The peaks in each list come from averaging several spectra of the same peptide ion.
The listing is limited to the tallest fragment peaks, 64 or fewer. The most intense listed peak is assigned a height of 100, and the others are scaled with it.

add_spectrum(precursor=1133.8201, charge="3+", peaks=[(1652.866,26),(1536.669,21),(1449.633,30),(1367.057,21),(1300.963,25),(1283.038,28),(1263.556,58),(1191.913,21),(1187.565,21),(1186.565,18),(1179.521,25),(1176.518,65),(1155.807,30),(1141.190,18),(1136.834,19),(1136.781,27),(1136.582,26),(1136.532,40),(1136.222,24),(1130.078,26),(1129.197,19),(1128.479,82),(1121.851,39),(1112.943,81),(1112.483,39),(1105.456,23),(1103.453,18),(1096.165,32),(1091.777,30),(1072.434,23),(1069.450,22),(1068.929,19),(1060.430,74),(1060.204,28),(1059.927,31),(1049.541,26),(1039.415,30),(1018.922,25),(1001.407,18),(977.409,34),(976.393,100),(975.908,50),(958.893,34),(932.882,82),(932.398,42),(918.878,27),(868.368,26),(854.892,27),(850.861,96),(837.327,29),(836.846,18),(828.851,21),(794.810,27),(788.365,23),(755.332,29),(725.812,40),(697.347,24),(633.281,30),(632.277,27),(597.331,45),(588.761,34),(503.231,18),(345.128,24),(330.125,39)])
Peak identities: y7+ = 837.327, y10+ = 1176.518, y10++ = 588.761, y11+ = 1263.556, y11++ = 632.277, y12+ = 1449.633, y13+ = 1536.669, y23++ = 1367.057, b15++ = 850.861, b16++ = 932.398, b17++ = 975.908, b18++ = 1068.929, b19++ = 1112.483, b18-H2O++ = 1059.927, b19-H2O++ = 1103.453, b18-H2O++ iso1 = 1060.430
Proposed peptides:
#1 GSIVFYGGHC(+57.02)C(+57.02)SDFIYSWSPLEEEEDTSK (prob. 0.90)
Modifications: carbamidomethylation on C10 and carbamidomethylation on C11
Matched intensity: 30%
Bonds covered: 7 of 28
Order not fixed by the main ion series: G1-Y6, G7-I15, P20-E22, E23-K29

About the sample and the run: The origin of the sample is Zea mays. Fragmentation type: CID.